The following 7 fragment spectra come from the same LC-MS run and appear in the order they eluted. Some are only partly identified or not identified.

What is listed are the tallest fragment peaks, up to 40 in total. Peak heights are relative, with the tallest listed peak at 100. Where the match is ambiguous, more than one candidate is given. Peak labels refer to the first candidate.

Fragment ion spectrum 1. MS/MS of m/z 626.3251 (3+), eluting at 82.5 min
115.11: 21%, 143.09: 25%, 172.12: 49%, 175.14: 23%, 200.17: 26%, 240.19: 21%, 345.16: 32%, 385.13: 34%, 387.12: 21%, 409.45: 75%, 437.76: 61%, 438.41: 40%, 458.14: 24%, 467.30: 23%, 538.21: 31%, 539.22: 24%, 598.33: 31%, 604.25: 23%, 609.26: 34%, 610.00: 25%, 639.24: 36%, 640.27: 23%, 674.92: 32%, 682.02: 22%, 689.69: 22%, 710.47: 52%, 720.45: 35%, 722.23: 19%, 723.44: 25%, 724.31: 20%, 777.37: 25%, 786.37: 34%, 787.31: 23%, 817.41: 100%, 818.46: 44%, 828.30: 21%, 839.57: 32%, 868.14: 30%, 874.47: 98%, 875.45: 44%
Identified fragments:
115.11 → a(2)
143.09 → b(2)
175.14 → y(1)
345.16 → b(4)
385.13 → y(3)
437.76 → y(7)^2
458.14 → b(5)
609.26 → y(10)^2
674.92 → y(11)^2
710.47 → y(12)^2
777.37 → y(6)
786.37 → b(15)-H2O^2
868.14 → y(15)^2
874.47 → y(7)
875.45 → y(7) iso1
Suggested sequence: AASDIAMTELPPTH[Carbamidomethyl]PIR, probability 65% or AASDIAMTE[Carbamidomethyl]LPPTHPIR, probability 5%
Too few site-determining ions to place the modification firmly.
Precursor neutral mass: 1875.953 Da

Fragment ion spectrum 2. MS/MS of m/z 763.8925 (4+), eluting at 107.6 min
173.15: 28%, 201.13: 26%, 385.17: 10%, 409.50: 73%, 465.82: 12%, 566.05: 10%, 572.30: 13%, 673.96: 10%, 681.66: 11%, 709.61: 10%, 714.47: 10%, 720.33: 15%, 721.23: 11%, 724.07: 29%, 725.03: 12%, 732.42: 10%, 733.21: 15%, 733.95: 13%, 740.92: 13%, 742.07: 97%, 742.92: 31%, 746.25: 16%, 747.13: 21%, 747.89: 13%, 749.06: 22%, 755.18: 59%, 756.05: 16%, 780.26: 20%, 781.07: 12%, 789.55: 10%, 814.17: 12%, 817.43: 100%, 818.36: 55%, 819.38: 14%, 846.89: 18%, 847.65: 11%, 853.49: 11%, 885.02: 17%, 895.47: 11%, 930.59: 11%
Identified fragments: no ion series assigned
Suggested sequence: not identified
Precursor neutral mass: 3051.541 Da

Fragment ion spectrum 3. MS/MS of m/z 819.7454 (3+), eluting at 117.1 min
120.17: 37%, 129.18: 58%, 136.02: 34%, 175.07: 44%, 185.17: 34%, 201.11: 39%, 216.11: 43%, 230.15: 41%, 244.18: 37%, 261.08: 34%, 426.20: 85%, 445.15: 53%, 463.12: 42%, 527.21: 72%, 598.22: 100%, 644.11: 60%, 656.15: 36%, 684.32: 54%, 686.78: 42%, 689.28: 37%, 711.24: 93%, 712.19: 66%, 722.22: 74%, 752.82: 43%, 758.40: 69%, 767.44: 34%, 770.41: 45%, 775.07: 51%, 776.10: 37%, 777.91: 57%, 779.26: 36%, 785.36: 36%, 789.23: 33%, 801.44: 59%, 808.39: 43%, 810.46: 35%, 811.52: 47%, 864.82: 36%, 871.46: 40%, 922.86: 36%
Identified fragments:
136.02 → Y immonium
175.07 → y(1)
230.15 → a(2)
426.20 → y(4)
527.21 → y(5)
598.22 → y(6)
644.11 → y(12)^2
684.32 → b(6)
711.24 → y(7)
785.36 → b(7)
Suggested sequence: QQ[Deamidated]AIELTQEEPYSDIIATPGPR, probability 40% or QQAIELTQ[Deamidated]EEPYSDIIATPGPR, probability 20% or QQAIELTQEEPYSDIIATPGPR isolated at M+1, probability 15% or Q[Deamidated]QAIELTQEEPYSDIIATPGPR, probability 5%
Organism: Mus musculus; Precursor neutral mass: 2456.214 Da

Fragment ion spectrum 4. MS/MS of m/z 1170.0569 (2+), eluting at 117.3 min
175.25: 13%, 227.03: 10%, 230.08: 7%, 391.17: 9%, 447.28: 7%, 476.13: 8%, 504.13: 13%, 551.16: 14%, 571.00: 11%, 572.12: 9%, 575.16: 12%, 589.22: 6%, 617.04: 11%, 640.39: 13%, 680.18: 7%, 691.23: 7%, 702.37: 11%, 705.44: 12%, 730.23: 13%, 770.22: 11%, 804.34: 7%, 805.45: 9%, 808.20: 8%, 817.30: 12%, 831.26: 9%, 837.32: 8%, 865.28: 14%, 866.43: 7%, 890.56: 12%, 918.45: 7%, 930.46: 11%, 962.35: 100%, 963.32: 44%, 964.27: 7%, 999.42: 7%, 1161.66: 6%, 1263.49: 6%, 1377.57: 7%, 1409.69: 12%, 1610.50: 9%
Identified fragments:
227.03 → b(2)
551.16 → y(4)
589.22 → a(5)
617.04 → b(5)
680.18 → y(5)
702.37 → a(6)
705.44 → y(11)^2
730.23 → b(6)
770.22 → y(12)^2
805.45 → y(13)^2
808.20 → y(6)
865.28 → y(7)
866.43 → y(7) iso1
890.56 → y(15)^2
930.46 → b(8)
962.35 → y(8)
963.32 → y(8) iso1
999.42 → y(16)^2
1161.66 → parent-NH3^2
1377.57 → b(11)
1409.69 → y(11)
Suggested sequence: LIDW[Dioxidation]GLAEFYHPGQEYNVR, probability 90%
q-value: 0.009; Organism: Mus musculus; Precursor neutral mass: 2338.099 Da; Stretches of unproven order: F9-H11, Y16-R19

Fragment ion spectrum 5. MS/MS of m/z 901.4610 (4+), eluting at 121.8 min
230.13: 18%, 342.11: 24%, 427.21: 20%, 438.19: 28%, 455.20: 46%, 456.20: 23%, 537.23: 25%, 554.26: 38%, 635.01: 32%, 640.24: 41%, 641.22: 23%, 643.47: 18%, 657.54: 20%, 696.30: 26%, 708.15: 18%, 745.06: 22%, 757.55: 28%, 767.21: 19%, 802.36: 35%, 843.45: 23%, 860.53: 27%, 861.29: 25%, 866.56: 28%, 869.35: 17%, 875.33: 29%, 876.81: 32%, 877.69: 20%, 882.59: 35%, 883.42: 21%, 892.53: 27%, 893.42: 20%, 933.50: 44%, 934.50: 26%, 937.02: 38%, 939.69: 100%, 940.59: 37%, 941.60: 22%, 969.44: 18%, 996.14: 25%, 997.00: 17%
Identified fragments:
342.11 → b(4)
427.21 → a(5)
438.19 → y(3)
455.20 → b(5)
537.23 → b(6)-NH3
554.26 → b(6)
745.06 → y(13)^2
802.36 → y(14)^2
882.59 → y(15)^2
892.53 → y(23)^3
933.50 → y(8)
934.50 → y(8) iso1
939.69 → y(16)^2
996.14 → y(17)^2
Suggested sequence: AVGNIVTGTDEQTQVVLNC[Carbamidomethyl]DALSHFPALLTH[Carbamidomethyl]PK, probability 20% or AVGNIVTGTDEQTQVVLNC[Carbamidomethyl]DVLSHFPNLLSHPK, probability 15%
More than one peptide fits the precursor and some of the fragments.
Precursor neutral mass: 3601.815 Da

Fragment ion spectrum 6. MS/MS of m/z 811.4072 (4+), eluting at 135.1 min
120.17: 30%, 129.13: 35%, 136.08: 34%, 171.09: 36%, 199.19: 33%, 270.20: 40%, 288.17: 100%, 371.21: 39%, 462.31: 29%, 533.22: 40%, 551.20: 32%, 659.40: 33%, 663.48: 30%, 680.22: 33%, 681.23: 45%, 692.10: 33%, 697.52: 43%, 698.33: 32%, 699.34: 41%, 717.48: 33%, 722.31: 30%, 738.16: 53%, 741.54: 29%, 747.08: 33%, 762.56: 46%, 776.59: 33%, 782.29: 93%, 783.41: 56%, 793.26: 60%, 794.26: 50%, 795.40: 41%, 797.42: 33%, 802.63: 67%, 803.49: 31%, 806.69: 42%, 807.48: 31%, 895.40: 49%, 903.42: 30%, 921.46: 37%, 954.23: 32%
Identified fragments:
120.17 → F immonium
136.08 → Y immonium
171.09 → a(2)
199.19 → b(2)
270.20 → b(3) or y(2)-H2O
288.17 → y(2)
681.23 → y(5)
782.29 → y(6)
783.41 → y(6) iso1
793.26 → b(14)^2
895.40 → y(7) or b(8)
903.42 → y(14)^2
921.46 → b(16)^2
954.23 → y(23)^3
Suggested sequence: TPALVFEHVNNTDFKQLYQ[Deamidated]TLTDYDIR, probability 40% or TPALVFEHVNNTDFKQ[Deamidated]LYQTLTDYDIR, probability 10% or TPALVFEHVNN[Deamidated]TDFKQLYQTLTDYDIR, probability 10% or TPALVFEHVN[Deamidated]NTDFKQLYQTLTDYDIR, probability 10%
Too few site-determining ions to place the modification firmly.
Precursor neutral mass: 3241.600 Da

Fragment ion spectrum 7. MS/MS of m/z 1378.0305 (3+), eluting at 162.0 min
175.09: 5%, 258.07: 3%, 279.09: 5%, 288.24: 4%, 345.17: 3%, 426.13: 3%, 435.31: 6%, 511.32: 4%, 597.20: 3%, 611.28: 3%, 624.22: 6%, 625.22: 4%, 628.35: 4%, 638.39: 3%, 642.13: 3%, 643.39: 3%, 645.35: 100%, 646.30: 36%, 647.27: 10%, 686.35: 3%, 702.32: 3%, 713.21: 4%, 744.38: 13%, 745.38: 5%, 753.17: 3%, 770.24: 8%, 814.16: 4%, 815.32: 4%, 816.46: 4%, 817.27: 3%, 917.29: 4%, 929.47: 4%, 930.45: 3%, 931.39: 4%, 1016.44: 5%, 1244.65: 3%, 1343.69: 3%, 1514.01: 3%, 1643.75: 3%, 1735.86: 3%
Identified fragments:
175.09 → y(1)
288.24 → y(2)
345.17 → b(3)
435.31 → y(3)
624.22 → b(6)-H2O
628.35 → y(5)-NH3
642.13 → b(6)
645.35 → y(5)
646.30 → y(5) iso1
744.38 → y(6)
745.38 → y(6) iso1
753.17 → b(7)-NH3
770.24 → b(7)
815.32 → y(7)
917.29 → b(8)
929.47 → y(8)
1016.44 → y(9)
1244.65 → y(11)
1343.69 → y(12)
1643.75 → y(15)
Suggested sequence: DDNPSLQFEAAWALTNIASGTSAQTQAVVQ[Deamidated]SNAVPLFLR, probability 40% or DDNPSLQFEAAWALTNIASGTSAQTQAVVQSNAVPLFLR isolated at M+1, probability 40%
The extra dalton could be deamidation or an isotope peak.
Precursor neutral mass: 4131.070 Da

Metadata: The sample under study is from Mus musculus. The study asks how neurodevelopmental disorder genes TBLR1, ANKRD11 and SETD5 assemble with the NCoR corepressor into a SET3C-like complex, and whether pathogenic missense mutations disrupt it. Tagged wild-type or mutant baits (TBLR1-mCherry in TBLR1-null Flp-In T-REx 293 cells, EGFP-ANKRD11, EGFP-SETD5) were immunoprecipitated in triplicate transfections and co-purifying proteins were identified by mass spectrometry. Immunoprecipitation of tagged baits from transfected human 293 cells; in-gel or FASP trypsin digestion; nanoLC on 50 cm EASY-Spray C18 column, 190 min gradient; Orbitrap Fusion Lumos DDA or Orbitrap Exploris 480 DIA; MaxQuant. The sample: material: cells; treatment: bait: wild-type EGFP-ANKRD11. Protease used: trypsin. Precursor fragmentation: HCD. Expect fragment mass errors of up to 0.5 m/z.